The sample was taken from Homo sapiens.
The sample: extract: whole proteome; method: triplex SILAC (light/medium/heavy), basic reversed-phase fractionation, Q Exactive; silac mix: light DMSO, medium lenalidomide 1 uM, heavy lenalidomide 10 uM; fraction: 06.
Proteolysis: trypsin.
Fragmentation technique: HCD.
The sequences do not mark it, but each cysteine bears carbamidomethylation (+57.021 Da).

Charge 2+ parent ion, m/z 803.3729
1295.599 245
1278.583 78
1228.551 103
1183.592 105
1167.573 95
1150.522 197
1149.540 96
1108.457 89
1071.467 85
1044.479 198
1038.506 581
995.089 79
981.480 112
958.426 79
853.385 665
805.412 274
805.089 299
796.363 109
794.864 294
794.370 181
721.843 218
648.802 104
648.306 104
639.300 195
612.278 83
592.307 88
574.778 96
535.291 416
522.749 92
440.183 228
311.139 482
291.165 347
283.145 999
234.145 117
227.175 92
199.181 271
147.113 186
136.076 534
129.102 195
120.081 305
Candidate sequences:
#1 YFEQGKGTCPFGSK	99%
Formula: C72H104N18O22S | Precursor error: +1.2 ppm | Cleavages seen: 11 of 13 | From protein: E3 ubiquitin-protein ligase makorin-2 (MKRN2, Q9H000) | Order not fixed by the main ion series: T8-C9, P10-F11
Peaks accounted for:
a2 283.145
y8 853.385
y10 1038.506
immonium Y 136.076
b2 311.139
y5 535.291
y3 291.165
immonium F 120.081
p-NH3++ 794.864
y12 1295.599
b3 440.183
y13++ 721.843
y12-H2O++ 639.300
y1-H2O 129.102
y1 147.113
p-H2O++ 794.370
y2 234.145
y9 981.480
y7 796.363
y12++ 648.306
y11-NH3 1149.540
y11-H2O++ 574.778
b9 1071.467
y12-NH3 1278.583